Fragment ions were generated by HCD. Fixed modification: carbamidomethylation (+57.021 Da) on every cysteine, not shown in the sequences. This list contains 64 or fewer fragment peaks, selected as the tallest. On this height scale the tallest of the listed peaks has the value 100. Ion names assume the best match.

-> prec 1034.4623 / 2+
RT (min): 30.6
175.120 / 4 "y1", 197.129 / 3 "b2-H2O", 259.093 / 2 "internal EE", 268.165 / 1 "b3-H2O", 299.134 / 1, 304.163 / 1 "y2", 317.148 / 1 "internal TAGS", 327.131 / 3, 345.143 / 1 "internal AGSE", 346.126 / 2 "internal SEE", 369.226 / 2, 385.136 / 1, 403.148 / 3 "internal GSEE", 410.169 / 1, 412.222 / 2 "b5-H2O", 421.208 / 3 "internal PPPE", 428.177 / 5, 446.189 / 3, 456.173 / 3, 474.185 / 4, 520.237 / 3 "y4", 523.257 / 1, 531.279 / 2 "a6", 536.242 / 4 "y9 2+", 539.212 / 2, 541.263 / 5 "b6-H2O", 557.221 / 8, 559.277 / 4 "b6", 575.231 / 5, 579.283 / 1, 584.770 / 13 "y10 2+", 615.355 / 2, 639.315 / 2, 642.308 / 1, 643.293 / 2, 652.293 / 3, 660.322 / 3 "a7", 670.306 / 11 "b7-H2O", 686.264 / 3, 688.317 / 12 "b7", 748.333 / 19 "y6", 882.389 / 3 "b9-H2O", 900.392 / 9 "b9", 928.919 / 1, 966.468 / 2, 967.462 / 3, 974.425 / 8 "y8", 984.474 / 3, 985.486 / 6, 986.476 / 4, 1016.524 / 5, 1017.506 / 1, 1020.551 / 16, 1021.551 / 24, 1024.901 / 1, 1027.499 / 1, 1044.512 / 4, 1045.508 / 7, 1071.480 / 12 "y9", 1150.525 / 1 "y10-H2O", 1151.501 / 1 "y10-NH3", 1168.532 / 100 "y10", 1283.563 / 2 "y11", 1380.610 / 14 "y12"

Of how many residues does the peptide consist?
Peptide length = 19 residues.

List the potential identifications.
  ITAGSEEPDPPPEPMSEER, probability 0.99

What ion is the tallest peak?
The ion observed at m/z 1168.532 is y10. It represents the last 10 residues (PPPEPMSEER), charge 1+.